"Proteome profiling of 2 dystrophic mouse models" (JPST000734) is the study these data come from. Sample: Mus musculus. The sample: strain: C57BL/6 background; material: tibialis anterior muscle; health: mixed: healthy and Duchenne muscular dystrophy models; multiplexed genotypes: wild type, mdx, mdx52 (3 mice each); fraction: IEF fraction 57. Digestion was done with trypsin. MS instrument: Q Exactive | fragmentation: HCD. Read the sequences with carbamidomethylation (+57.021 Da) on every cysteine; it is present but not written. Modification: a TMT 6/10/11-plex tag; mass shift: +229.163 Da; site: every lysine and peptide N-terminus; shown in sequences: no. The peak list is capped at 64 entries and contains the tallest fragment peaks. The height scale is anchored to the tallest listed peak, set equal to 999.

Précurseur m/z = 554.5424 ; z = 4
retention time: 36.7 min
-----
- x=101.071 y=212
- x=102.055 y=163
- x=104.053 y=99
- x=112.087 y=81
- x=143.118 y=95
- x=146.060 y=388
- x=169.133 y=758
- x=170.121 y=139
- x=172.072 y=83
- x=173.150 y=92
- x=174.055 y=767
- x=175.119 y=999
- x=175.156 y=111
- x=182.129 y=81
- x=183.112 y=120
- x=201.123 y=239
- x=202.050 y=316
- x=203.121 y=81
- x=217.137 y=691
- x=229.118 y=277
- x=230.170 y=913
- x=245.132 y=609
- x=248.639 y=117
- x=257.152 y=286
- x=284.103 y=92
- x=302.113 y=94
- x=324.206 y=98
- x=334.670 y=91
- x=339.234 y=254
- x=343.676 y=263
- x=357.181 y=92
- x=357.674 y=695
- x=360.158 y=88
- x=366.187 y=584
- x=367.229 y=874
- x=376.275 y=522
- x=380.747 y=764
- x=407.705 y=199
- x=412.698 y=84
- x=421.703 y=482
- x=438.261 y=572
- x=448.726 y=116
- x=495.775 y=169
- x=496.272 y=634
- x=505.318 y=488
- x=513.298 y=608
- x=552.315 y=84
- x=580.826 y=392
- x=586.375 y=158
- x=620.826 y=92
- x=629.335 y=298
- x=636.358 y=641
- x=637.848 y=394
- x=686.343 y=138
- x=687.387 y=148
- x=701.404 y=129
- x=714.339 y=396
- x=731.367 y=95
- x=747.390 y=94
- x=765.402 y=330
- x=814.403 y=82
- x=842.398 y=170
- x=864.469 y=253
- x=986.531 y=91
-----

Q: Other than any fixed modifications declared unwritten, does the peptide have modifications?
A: Reportable modification: yes; dioxidation on W3.

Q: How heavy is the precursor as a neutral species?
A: 2214.140 Da; that is (m/z − 1.00728) times 4.

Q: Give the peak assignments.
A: imm(Q) at 101.07, imm(E) at 102.06, imm(R-NH3) at 112.09, y1 at 175.12, tag ion at 230.17, b2++ at 248.64, y3++ at 324.21, a1 at 339.23, b3++ at 357.67, b1 at 367.23, y4++ at 380.75, b4-H2O++ at 412.70, b4++ at 421.70, y5++ at 438.26, y6++ at 495.78, b2 at 496.27, y7++ at 552.32, y8++ at 580.83, int(DIK) at 586.38, y9-NH3++ at 629.34, y9++ at 637.85, a3 at 686.34, y10++ at 687.39, int(DDIK) at 701.40, b3 at 714.34, a4 at 814.40, b4 at 842.40

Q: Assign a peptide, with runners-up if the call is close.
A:
  HEW[+31.9898]QVNGLDDIKDR - good, 90%

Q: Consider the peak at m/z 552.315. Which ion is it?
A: That peak, m/z 552.315, is y7++: the last 7 residues (LDDIKDR), charge 2+.

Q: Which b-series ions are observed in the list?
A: b1, b2, b3 and b4.